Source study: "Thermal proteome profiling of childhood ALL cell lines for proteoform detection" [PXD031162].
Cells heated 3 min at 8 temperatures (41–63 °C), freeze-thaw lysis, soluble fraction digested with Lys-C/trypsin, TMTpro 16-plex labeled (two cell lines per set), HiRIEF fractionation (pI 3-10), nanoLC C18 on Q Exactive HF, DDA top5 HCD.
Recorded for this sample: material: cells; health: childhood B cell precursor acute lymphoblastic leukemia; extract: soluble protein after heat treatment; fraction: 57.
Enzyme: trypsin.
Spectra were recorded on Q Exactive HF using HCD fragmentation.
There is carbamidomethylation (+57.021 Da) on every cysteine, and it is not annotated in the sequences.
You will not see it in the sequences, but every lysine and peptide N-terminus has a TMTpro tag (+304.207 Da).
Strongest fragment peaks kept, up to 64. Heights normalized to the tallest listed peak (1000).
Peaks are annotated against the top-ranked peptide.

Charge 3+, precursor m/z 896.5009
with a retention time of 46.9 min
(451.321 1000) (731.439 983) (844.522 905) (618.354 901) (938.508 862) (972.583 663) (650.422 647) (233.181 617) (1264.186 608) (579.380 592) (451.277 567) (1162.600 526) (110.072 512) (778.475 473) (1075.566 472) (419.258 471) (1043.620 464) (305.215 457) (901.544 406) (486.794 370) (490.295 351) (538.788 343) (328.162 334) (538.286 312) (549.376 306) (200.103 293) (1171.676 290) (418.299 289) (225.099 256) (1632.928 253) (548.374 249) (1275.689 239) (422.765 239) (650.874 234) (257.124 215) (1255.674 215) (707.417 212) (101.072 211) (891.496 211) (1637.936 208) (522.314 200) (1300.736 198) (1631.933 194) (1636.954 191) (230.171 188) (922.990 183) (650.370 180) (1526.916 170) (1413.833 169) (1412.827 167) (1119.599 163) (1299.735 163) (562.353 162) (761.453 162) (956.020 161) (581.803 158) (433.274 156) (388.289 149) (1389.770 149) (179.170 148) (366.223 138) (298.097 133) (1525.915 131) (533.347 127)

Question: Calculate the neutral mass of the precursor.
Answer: 2686.481 Da. Working: subtract the proton mass 1.00728 from the m/z, then multiply by 3.

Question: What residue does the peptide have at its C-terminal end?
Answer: K, that is, lysine.

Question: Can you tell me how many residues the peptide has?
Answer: Residue count: 19.

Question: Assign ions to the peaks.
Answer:
ion	m/z
y1	451.321
y2	579.380
y3	650.422
y4	778.475
y5	938.508
y6	1075.566
y6^2+	538.286
y7	1162.600
y7^2+	581.803
y8	1275.689
b1	419.258
b2	490.295
b3	618.354
b4	731.439
b5	844.522
b6	901.544
b7	972.583
b8	1043.620
b9	1171.676
b10	1299.735
b11	1412.827
b12	1525.915
y2-17	562.353
y4-17	761.453
internal AQ	200.103
internal SH	225.099
internal QQ	257.124
internal HC	298.097
internal AQQ	328.162
immonium Q	101.072
immonium H	110.072
intact tag	305.215
y6^2+ isotope	538.788
b10 isotope	1300.736
b11 isotope	1413.833
b12 isotope	1526.916

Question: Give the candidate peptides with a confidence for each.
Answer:
1. NAQLLGAAQQLLSHCQAQK: 99%

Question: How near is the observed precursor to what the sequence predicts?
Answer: Theoretical m/z 896.5017; mass error -0.9 ppm.

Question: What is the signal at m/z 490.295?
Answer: For m/z 490.295, the assignment is b2: the first 2 residues (NA), charge 1+.

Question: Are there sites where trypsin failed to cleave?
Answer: Zero missed sites.

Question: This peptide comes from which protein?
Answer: Histone-lysine N-methyltransferase, H3 lysine-79 specific (DOT1L, Q8TEK3), residues 522 to 540.